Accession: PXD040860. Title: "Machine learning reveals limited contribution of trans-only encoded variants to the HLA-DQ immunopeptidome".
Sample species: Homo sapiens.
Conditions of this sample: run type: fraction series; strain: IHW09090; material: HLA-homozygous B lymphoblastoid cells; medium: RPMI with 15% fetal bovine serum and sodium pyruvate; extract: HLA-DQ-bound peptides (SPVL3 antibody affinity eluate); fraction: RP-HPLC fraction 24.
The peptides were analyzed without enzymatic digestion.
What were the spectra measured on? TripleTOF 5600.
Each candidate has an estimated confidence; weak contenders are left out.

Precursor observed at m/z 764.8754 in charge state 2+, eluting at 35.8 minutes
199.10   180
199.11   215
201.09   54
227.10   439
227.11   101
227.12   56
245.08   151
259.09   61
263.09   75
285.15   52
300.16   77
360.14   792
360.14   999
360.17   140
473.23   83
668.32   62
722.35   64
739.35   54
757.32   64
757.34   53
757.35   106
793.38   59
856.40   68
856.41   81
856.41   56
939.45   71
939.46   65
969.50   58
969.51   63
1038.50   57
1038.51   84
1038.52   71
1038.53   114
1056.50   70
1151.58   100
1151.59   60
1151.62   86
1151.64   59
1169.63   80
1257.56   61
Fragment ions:
y(2) +ED: 263.09
y(3) +P: 360.14
y(4) +I: 473.23
b(8): 757.34
b(9) +V: 856.41
b(10) +L: 969.50
b(12) +SI: 1169.63
y(2)-H2O: 245.08
b(11)-H2O: 1038.51
b(12)-H2O: 1151.59
Leading candidate: GLGEEAAEVLSIPED (fairly confident)
Elemental formula: C65H105N15O27; Precursor mass error: +3.8 ppm; Explained intensity: 33%; Bonds covered: 6 of 14; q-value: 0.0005; Species: Homo sapiens